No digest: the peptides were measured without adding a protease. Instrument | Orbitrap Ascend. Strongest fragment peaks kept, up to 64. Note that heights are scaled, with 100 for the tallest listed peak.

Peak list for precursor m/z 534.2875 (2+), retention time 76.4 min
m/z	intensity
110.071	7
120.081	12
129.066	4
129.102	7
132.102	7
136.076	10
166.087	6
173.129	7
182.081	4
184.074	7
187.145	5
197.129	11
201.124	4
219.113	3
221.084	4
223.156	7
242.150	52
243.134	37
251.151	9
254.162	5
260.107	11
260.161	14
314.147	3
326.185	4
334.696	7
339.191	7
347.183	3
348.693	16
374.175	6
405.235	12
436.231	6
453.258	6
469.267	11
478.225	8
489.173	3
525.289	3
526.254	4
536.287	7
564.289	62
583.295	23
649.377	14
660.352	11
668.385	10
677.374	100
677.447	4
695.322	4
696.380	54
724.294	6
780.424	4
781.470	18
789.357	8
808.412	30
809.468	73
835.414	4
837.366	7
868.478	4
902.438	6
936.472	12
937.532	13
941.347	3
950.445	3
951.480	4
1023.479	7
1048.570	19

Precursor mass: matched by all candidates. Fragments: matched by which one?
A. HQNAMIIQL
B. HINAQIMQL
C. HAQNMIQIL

B, peptide HINAQIMQL. Tally of matched b and y ions: 5 for A, 9 for B and 3 for C.

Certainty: 99%
Labelled peaks:
132.102	y1
260.161	y2
251.151	b2
436.231	b4
564.289	b5
677.374	b6
339.191	b6(2+)
808.412	b7
936.472	b8
242.150	y2-18
243.134	y2-17
374.175	y3-17
347.183	b3-18
660.352	b6-17
223.156	a2
649.377	a6
780.424	a7
314.147	internal NAQ
110.071	imm H